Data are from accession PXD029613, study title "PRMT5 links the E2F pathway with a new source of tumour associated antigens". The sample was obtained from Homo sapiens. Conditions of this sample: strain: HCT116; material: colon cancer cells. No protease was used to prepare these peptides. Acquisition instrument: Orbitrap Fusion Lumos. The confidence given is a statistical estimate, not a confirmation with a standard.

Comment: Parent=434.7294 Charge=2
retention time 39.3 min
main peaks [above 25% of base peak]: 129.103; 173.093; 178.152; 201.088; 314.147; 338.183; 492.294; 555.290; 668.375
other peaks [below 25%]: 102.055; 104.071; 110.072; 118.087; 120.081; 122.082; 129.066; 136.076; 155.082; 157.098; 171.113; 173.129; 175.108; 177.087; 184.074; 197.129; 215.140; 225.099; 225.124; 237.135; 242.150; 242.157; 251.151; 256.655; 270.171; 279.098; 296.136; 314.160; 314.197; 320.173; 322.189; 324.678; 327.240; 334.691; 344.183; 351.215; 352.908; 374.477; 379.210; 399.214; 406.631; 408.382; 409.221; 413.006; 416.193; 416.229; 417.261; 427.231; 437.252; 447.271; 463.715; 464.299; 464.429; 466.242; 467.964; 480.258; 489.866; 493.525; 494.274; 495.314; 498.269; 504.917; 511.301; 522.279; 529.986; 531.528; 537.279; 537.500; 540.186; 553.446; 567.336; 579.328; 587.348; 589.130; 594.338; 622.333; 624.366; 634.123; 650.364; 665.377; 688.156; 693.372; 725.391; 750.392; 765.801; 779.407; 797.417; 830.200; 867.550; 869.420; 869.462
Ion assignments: 177.087 y2+ +SA; 314.147 y3+ +H; 427.231 y4+ +L; 498.269 y5+ +A; 555.290 y6+ +G; 668.375 y7+ +L; 334.691 y7++; 797.417 y8+ +E; 399.214 y8++; 201.088 b2+ +AE; 779.407 b8+; 296.136 y3-H2O+; 409.221 y4-H2O+; 480.258 y5-H2O+; 537.279 y6-H2O+; 650.364 y7-H2O+; 173.093 a2+; 129.066 internal GA; 171.113 internal LG; 225.099 internal HS; 242.150 internal LGA; 251.151 internal LH; 320.173 internal LHS-H2O; 322.189 internal ALH; 338.183 internal LHS; 379.210 internal GALH; 102.055 immonium E; 110.072 immonium H
Interpretation: AELGALHSA (confident)
Monoisotopic mass: 867.4450 Da | Precursor mass error: -0.9 ppm | Share of listed intensity explained: 56% | Bond coverage: 8 of 8 | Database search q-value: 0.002 | Protein match: Interferon gamma receptor 2 (IFNGR2, P38484) | Location: 117-125 | Organism: Homo sapiens | Measured neutral mass: 867.444 Da | Order not shown by the fragments: none